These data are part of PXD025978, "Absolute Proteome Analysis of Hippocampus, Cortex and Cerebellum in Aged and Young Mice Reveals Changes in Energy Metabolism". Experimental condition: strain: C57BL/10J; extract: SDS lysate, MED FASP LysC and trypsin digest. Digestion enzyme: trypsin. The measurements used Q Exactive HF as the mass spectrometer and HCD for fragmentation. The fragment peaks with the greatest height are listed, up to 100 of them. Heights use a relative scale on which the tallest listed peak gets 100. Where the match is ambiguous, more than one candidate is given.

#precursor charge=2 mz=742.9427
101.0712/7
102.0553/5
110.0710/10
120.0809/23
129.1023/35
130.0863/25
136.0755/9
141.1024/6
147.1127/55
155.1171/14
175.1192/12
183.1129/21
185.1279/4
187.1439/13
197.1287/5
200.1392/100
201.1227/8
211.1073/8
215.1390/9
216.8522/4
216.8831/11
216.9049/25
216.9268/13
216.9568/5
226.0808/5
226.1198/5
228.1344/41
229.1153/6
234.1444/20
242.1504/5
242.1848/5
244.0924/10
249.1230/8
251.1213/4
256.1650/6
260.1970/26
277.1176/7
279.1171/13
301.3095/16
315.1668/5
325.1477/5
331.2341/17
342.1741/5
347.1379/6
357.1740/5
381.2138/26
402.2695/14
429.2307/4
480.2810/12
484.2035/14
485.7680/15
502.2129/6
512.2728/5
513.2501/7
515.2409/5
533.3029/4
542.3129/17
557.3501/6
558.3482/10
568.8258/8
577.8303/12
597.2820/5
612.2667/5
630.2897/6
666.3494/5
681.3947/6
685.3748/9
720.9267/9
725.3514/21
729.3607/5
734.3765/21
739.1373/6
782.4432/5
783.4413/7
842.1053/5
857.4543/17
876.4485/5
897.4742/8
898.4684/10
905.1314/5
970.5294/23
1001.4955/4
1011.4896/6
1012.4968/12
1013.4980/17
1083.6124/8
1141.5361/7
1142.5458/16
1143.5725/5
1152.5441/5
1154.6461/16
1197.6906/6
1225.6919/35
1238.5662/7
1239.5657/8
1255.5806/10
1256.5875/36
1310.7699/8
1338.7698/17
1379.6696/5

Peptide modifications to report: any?
Modifications to report: none.

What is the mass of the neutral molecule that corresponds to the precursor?
1483.871 Da, found by subtracting 1.00728 from the m/z and multiplying the difference by 2.

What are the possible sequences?
1) TIAARNTEILAALK (confident)

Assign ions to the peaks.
{"102.0553": "Imm-E", "129.1023": "y1-H2O", "130.0863": "y1-NH3", "147.1127": "y1", "187.1439": "a2", "197.1287": "b2-H2O", "215.1390": "b2", "242.1848": "y2-H2O", "256.1650": "int(IAA)", "260.1970": "y2", "331.2341": "y3", "402.2695": "y4", "429.2307": "b8²⁺", "485.7680": "b9²⁺", "533.3029": "b10-H2O²⁺", "542.3129": "b10²⁺", "568.8258": "b11-H2O²⁺", "577.8303": "b11²⁺", "857.4543": "b8", "970.5294": "b9", "1083.6124": "b10", "1154.6461": "b11", "1197.6906": "a12", "1225.6919": "b12", "1338.7698": "b13"}

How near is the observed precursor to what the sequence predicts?
That is an error of -0.9 ppm, since the calculated m/z is 742.9434.

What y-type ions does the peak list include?
y1, y2, y3 and y4.